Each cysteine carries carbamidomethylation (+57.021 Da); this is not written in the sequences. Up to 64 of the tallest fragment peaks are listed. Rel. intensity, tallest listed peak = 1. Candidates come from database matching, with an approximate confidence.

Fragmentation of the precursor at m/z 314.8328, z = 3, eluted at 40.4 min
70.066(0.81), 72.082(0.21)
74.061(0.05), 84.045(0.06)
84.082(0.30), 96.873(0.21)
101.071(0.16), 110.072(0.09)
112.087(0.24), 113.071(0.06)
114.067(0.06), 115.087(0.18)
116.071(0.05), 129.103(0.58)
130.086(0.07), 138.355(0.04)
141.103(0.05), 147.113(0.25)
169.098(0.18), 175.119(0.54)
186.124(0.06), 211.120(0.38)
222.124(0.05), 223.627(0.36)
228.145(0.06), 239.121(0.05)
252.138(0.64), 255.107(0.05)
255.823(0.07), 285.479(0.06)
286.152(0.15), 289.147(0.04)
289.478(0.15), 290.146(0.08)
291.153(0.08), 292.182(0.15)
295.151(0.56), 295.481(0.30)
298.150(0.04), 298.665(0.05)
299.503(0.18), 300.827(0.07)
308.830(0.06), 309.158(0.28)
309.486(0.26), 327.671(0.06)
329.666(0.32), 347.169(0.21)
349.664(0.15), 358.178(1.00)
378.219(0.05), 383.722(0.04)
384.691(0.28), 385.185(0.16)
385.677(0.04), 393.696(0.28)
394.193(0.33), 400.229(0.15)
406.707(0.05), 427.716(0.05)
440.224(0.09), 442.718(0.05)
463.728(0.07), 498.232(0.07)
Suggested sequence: ARPDRGDR
Match confidence: high
Other contenders: none
Calculated mass: 941.4791 Da
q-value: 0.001
Measured neutral mass: 941.477 Da
Ion assignments:
175.119: y1
290.146: y2
347.169: y3
252.138: y4++
358.178: y6++
239.121: y6+++
291.153: y7+++
228.145: b2
440.224: b4
298.665: b5++
384.691: b7++
349.664: y6-NH3++
427.716: y7-NH3++
211.120: b2-NH3
308.830: prec-H2O+++
309.158: prec-NH3+++
70.066: Imm-P
112.087: Imm-R-NH3

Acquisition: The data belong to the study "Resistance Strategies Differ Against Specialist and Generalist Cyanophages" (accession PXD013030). Recorded for this sample: organism: Synechococcus; treatment: cyanophage infection. The enzyme used for digestion was trypsin. Fragmentation was carried out by HCD, with Q Exactive as the instrument.